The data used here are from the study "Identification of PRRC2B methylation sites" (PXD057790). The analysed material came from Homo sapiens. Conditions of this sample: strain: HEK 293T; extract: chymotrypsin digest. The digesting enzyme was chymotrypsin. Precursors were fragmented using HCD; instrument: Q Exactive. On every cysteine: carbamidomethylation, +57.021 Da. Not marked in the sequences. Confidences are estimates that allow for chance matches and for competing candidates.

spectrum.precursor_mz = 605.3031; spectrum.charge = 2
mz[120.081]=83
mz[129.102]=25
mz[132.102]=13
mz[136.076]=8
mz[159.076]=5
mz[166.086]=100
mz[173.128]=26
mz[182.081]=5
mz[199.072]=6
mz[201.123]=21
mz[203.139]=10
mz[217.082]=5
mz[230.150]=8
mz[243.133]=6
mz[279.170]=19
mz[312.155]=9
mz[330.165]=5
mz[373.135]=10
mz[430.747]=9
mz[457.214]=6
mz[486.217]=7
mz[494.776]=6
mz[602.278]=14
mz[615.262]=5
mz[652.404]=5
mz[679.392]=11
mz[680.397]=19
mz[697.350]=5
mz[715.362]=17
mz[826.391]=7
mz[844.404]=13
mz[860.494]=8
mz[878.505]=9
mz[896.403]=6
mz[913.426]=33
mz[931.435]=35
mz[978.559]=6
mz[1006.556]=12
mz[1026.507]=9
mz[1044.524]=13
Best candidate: TKDEQLESLF
Probability: 99%
PTMs: none | Formula: C53H84N12O20 | Precursor mass error: -0.7 ppm | Backbone bonds with an ion: 6 of 9 | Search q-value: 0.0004 | From protein: Eukaryotic translation initiation factor 2 subunit 1 (EIF2S1, P05198) | Protein's organism: Homo sapiens | Order taken from the database: T1-K2, D3-Q5
Fragment matches: [(120.081, "imm F"), (166.086, "y1"), (173.128, "int. SL-CO"), (199.072, "int. ES-H2O"), (201.123, "int. SL"), (217.082, "int. ES"), (230.150, "b2"), (243.133, "int. LE"), (279.170, "y2"), (312.155, "int. LES-H2O"), (330.165, "int. LES"), (373.135, "int. DEQ"), (457.214, "b8-H2O(2+)"), (486.217, "int. DEQL"), (602.278, "b5"), (697.350, "b6-H2O"), (715.362, "b6"), (826.391, "b7-H2O"), (844.404, "b7"), (913.426, "b8-H2O"), (931.435, "b8"), (1026.507, "b9-H2O"), (1044.524, "b9")]